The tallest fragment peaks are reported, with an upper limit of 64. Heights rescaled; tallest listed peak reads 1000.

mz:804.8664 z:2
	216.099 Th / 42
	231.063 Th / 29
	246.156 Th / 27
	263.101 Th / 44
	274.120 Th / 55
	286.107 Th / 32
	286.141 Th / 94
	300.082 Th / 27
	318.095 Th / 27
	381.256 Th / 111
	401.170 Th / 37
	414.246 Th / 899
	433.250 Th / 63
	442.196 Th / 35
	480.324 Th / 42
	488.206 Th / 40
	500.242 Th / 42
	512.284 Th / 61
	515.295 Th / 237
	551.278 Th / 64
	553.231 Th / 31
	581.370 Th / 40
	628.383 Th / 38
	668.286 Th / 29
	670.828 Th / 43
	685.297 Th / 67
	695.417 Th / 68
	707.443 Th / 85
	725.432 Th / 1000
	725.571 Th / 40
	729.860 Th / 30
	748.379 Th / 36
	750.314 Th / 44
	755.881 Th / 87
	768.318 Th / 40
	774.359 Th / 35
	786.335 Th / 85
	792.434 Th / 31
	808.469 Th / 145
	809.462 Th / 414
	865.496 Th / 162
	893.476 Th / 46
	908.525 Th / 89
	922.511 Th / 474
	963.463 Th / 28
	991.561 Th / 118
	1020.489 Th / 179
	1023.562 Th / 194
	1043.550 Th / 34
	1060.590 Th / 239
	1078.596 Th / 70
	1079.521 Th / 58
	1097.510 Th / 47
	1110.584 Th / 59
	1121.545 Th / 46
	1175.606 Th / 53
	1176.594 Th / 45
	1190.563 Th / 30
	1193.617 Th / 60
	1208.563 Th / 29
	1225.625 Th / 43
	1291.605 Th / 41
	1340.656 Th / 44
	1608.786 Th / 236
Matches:
  GLDDSTGGT(+79.97)PLTPAAR: 99%
Modified residues: phosphorylation on T9
Calculated monoisotopic mass: 1607.7192 Da
Cleavages seen: 10 of 15
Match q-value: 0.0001
Protein match: Nuclear distribution protein nudE homolog 1 (NDE1, Q9NXR1)
Residues whose order the peaks leave open: G1-D3, G8-T9, P13-A14, A15-R16
Fragment matches:
	216.099 Th / 42 "int. TGG"
	231.063 Th / 29 "int. DD"
	246.156 Th / 27 "y2"
	263.101 Th / 44 "unassigned"
	274.120 Th / 55 "unassigned"
	286.107 Th / 32 "unassigned"
	286.141 Th / 94 "b3"
	300.082 Th / 27 "int. DDS-H2O"
	318.095 Th / 27 "int. DDS"
	381.256 Th / 111 "unassigned"
	401.170 Th / 37 "b4"
	414.246 Th / 899 "y4"
	433.250 Th / 63 "y9-H3PO4^2"
	442.196 Th / 35 "unassigned"
	480.324 Th / 42 "unassigned"
	488.206 Th / 40 "b5"
	500.242 Th / 42 "unassigned"
	512.284 Th / 61 "y11-H3PO4^2"
	515.295 Th / 237 "y5"
	551.278 Th / 64 "unassigned"
	553.231 Th / 31 "unassigned"
	581.370 Th / 40 "unassigned"
	628.383 Th / 38 "y6"
	668.286 Th / 29 "unassigned"
	670.828 Th / 43 "y14-H3PO4^2"
	685.297 Th / 67 "unassigned"
	695.417 Th / 68 "unassigned"
	707.443 Th / 85 "unassigned"
	725.432 Th / 1000 "y7"
	725.571 Th / 40 "unassigned"
	729.860 Th / 30 "unassigned"
	748.379 Th / 36 "unassigned"
	750.314 Th / 44 "unassigned"
	755.881 Th / 87 "precursor-H3PO4^2"
	768.318 Th / 40 "unassigned"
	774.359 Th / 35 "unassigned"
	786.335 Th / 85 "b9-H3PO4"
	792.434 Th / 31 "unassigned"
	808.469 Th / 145 "y8-H3PO4"
	809.462 Th / 414 "unassigned"
	865.496 Th / 162 "y9-H3PO4"
	893.476 Th / 46 "unassigned"
	908.525 Th / 89 "unassigned"
	922.511 Th / 474 "y10-H3PO4"
	963.463 Th / 28 "y9"
	991.561 Th / 118 "unassigned"
	1020.489 Th / 179 "y10"
	1023.562 Th / 194 "y11-H3PO4"
	1043.550 Th / 34 "unassigned"
	1060.590 Th / 239 "unassigned"
	1078.596 Th / 70 "unassigned"
	1079.521 Th / 58 "unassigned"
	1097.510 Th / 47 "b12-H3PO4"
	1110.584 Th / 59 "y12-H3PO4"
	1121.545 Th / 46 "y11"
	1175.606 Th / 53 "unassigned"
	1176.594 Th / 45 "unassigned"
	1190.563 Th / 30 "y12-H2O"
	1193.617 Th / 60 "unassigned"
	1208.563 Th / 29 "y12"
	1225.625 Th / 43 "y13-H3PO4"
	1291.605 Th / 41 "unassigned"
	1340.656 Th / 44 "y14-H3PO4"
	1608.786 Th / 236 "unassigned"

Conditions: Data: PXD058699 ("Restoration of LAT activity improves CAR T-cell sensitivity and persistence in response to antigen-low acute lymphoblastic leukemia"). In terms of species, the sample is from Homo sapiens. Proteolysis was carried out with trypsin. The instrument used was Q Exactive HF-X. Multiply charged fragments may be listed at their singly charged m/z, since the data were charge-deconvoluted.